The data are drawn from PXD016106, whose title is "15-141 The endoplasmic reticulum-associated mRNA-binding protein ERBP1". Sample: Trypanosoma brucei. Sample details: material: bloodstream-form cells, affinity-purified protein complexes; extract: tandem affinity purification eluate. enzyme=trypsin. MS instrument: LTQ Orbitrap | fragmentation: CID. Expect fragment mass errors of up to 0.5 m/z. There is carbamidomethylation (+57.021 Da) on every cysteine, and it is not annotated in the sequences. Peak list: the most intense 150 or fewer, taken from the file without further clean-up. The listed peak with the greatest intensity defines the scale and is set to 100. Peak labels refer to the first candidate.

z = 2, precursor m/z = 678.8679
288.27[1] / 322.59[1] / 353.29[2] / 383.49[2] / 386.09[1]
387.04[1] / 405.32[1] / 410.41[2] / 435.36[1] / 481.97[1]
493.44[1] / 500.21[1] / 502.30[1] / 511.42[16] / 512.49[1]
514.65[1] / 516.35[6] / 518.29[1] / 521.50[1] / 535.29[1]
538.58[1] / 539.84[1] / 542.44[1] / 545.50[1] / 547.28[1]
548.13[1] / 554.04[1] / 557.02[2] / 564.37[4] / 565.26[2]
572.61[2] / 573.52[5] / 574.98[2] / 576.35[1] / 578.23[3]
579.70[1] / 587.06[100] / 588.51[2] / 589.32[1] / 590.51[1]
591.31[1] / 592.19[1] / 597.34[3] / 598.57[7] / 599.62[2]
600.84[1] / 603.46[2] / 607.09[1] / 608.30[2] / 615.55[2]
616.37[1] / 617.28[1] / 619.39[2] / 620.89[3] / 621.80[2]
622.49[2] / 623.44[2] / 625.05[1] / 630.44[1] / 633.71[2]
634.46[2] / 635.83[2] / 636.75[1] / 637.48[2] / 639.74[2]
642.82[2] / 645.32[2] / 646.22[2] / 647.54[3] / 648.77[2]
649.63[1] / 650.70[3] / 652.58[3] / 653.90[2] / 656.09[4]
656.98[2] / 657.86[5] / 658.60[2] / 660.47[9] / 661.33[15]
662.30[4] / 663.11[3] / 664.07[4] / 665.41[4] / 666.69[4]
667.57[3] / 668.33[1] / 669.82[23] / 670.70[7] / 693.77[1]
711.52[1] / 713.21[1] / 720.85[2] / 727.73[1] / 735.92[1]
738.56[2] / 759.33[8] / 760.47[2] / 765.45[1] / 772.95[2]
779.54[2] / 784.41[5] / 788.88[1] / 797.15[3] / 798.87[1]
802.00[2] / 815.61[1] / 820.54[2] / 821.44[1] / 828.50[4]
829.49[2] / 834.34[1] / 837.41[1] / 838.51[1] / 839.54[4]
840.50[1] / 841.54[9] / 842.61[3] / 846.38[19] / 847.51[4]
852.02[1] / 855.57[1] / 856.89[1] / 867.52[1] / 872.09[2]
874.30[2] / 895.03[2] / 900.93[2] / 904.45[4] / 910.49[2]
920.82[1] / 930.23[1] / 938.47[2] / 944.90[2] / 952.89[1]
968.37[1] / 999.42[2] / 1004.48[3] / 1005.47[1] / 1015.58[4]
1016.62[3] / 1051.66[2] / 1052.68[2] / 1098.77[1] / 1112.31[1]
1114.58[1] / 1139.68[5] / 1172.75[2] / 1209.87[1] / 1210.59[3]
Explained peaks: 511.42 [y5], 598.57 [y6], 784.41 [y7], 841.54 [y8], 1004.48 [y9], 587.06 [y11++], 516.35 [b5], 573.52 [b6], 759.33 [b7], 846.38 [b8], 1139.68 [b11], 1210.59 [b12], 828.50 [b8-H2O], 669.82 [prec-H2O++], 512.49 [y5 iso1], 599.62 [y6 iso1], 760.47 [b7 iso1], 829.49 [b8-H2O iso1], 842.61 [y8 iso1], 847.51 [b8 iso1], 1005.47 [y9 iso1]
Likeliest peptide: IAPAYGWSPPVAK
Estimated confidence: very high
Alternative assignments: none close
Mods: none
Chemical formula: C66H97N15O16
Calculated monoisotopic mass: 1355.7238 Da
Explained intensity: 47%
Cleavages seen: 8 of 12
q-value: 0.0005
Observed mass: 1355.721 Da
Stretches of unproven order: I1-A2, P3-A4, P9-V11